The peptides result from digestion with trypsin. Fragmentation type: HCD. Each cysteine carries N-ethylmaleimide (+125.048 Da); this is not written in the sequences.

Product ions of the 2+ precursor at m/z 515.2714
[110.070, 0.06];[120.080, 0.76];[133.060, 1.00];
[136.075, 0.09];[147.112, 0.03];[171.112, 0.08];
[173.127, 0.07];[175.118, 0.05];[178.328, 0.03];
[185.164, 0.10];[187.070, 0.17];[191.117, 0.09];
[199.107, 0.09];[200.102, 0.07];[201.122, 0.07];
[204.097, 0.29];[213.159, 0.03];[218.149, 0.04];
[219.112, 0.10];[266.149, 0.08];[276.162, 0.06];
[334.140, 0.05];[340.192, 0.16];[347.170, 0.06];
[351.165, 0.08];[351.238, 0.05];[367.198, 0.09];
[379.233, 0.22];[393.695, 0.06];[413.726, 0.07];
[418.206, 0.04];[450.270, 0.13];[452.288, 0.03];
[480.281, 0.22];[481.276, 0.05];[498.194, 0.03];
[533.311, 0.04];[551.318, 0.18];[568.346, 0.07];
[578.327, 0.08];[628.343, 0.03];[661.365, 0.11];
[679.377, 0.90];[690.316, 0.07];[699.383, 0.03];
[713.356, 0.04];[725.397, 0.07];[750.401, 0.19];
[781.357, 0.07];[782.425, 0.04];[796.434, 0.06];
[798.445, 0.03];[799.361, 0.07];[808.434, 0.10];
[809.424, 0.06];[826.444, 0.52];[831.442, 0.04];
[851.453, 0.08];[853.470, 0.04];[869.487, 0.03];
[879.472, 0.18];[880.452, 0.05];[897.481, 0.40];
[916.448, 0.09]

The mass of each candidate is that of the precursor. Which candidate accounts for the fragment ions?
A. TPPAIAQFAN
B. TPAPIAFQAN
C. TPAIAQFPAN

A
Totals of matched b and y ions: 11 for A, 9 for B and 6 for C.

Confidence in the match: 98%
What each peak is:
- y1, 133.060
- b7, 679.377
- immonium F, 120.080
- b8, 826.444
- b9, 897.481
- y2, 204.097
- b5, 480.281
- internal PPAI, 379.233
- b9-H2O, 879.472
- b6, 551.318
- y2-NH3, 187.070
- internal PPAIA, 450.270
- b7-H2O, 661.365
- b8-H2O, 808.434
- internal FA, 219.112
- b2, 199.107
- b4, 367.198
- internal FA-CO, 191.117
- a2, 171.112
- internal PPAIAQ, 578.327
- y3, 351.165
- internal PPA, 266.149
- internal AQ, 200.102
- b8-NH3, 809.424
- internal AQF, 347.170
- internal PAIAQ, 481.276
- b9-NH3, 880.452
- y3-NH3, 334.140
- y8, 831.442
- internal AQFA, 418.206
- b6-H2O, 533.311
- a8, 798.445
- a9, 869.487
- a5, 452.288
- internal PAIAQF, 628.343